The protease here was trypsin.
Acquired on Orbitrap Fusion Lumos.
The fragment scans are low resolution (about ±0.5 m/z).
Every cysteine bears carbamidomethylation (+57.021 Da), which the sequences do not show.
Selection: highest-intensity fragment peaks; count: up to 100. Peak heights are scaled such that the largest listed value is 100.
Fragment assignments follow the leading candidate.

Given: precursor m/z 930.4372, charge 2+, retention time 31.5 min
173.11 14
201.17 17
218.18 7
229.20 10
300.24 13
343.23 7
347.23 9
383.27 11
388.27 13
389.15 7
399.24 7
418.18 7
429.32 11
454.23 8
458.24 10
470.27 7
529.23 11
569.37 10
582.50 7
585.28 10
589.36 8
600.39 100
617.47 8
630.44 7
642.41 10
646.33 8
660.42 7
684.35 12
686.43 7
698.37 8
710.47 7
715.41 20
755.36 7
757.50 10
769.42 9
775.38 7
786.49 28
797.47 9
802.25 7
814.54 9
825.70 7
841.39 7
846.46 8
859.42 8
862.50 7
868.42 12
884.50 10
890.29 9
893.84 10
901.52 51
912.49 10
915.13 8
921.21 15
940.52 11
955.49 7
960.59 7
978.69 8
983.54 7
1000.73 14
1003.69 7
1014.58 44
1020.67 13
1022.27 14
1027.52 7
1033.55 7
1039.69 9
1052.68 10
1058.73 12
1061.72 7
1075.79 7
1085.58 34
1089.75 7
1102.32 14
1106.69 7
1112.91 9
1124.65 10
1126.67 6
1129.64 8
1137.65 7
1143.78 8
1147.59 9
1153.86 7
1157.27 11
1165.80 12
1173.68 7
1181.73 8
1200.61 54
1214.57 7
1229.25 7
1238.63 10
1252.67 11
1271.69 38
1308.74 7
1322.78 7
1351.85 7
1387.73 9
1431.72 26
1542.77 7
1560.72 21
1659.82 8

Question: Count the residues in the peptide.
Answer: 18 residues long.

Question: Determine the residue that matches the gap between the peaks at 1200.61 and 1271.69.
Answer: gap=71.08; residue=alanine (A); residue mass=71.04

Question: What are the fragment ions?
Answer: 218.18 y2; 388.27 y4; 600.39 y6; 715.41 y7; 786.49 y8; 901.52 y9; 1014.58 y10; 1085.58 y11; 1200.61 y12; 1271.69 y13; 1431.72 y14; 1560.72 y15; 1659.82 y16; 201.17 b2; 300.24 b3; 429.32 b4; 589.36 b5; 660.42 b6; 775.38 b7; 846.46 b8; 582.50 y6-H2O; 698.37 y7-NH3; 769.42 y8-NH3; 884.50 y9-NH3; 1542.77 y15-H2O; 642.41 b6-H2O; 757.50 b7-H2O; 173.11 a2

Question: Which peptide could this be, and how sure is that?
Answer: SIVECADALDADPDAVAK
Reliability: 99%

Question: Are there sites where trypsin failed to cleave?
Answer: Missed sites: 0.

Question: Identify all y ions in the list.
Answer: y2, y4, y6, y7, y8, y9, y10, y11, y12, y13, y14, y15 and y16.

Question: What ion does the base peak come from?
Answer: The peak at m/z 600.39 is assigned to y6, which represents the last 6 residues (PDAVAK), charge 1+.